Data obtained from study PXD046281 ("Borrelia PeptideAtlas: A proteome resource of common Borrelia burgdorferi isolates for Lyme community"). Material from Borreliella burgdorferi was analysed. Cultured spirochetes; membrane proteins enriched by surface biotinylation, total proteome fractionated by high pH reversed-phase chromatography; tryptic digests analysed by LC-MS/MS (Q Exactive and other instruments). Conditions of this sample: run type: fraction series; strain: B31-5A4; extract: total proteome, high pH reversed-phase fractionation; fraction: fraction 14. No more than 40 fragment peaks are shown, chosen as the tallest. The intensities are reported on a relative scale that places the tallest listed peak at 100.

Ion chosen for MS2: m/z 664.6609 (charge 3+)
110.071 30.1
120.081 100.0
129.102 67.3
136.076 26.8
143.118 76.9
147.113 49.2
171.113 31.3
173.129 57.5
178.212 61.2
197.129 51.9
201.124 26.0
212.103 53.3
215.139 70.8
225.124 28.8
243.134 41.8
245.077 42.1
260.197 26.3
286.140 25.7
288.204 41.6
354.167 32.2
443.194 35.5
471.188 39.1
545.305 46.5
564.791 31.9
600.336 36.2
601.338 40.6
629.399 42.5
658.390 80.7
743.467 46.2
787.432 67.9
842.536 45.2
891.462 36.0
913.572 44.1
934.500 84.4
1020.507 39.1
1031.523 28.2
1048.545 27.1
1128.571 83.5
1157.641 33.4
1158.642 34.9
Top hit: no peptide assigned